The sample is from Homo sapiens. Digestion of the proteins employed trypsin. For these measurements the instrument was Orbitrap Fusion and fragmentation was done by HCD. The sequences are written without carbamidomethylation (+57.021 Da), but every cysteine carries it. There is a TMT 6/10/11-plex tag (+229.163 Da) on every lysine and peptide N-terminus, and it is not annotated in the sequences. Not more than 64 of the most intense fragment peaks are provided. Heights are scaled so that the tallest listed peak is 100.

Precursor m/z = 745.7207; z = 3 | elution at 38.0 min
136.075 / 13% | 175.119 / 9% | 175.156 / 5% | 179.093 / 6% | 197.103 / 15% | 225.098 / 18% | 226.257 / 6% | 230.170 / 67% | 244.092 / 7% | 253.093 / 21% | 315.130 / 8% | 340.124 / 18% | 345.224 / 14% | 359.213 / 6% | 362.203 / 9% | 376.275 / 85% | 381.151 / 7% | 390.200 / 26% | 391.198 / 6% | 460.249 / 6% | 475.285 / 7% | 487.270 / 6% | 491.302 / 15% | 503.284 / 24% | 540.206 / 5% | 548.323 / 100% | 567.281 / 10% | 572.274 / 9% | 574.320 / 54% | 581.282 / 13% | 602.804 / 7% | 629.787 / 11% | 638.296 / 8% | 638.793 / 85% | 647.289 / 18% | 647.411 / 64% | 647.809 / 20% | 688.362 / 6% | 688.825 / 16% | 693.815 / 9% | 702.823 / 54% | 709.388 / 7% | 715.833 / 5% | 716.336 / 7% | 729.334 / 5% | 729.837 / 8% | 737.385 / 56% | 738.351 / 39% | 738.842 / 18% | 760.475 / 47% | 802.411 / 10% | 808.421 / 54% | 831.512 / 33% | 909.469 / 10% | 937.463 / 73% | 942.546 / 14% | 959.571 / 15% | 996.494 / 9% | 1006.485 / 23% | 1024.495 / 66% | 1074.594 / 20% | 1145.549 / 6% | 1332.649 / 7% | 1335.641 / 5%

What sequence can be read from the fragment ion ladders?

The precursor is at m/z 745.7207, its charge is 3+, and its neutral mass is 2234.140 Da.

Start at 19.018 (water plus a proton) and follow the y series from the C-terminus:
y1 376.275: +357.257 = K(+229.16)
y2 491.302: +115.027 = D
y3 548.323: +57.021 = G
y5 760.475: +212.152 = a gap (could be L/I + V, in either order)
y6 831.512: +71.037 = A
y7 959.571: +128.059 = Q
y8 1074.594: +115.023 = D
What is left from the last y ion to MH+: 1160.55 = a stretch that the mass alone does not identify

b ions, from the N-terminus, starting at a proton (1.007):
b1 390.200: +389.193 = C(+57.02) with the terminal +229.16
b2 503.284: +113.084 = L/I
b3 574.320: +71.036 = A
b4 737.385: +163.065 = Y
b5 808.421: +71.036 = A
b6 937.463: +129.042 = E
b7 1024.495: +87.032 = S

The complement of y 1074.594 lies 137.07 from b 1024.495: H

Putting the steps together: CLAYAESHDQA[212.152 Da]GDK. This is not a full sequence. I and L are not distinguished.

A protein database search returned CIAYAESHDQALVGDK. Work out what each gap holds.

The gap of 212.152 is LV, calculated 212.152.
Total: 2234.141 Da calculated, 2234.140 Da from the precursor.

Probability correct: 0.99
Fragment assignments: y3 548.323; b9^2 638.793; y1 376.275; b6 937.463; whole tag 230.170; b7 1024.495; b4 737.385; b3 574.320; b10^2 702.823; b5 808.421; y5 760.475; y6 831.512; b1 390.200; b2 503.284; b7-H2O 1006.485; int HD 253.093; y8 1074.594; int SHD 340.124; int SH 225.098; y7 959.571; y2 491.302; int SH-CO 197.103; y7-NH3 942.546; b8^2 581.282; imm(Y) 136.075; b9-H2O^2 629.787; a6 909.469; a7 996.494; a1 362.203; b8-H2O^2 572.274; b10-H2O^2 693.815; int DQA 315.130; b11-H2O^2 M+1 729.837; int DQ 244.092; a2 475.285; a4 709.388; int HDQ 381.151; b11-H2O^2 729.334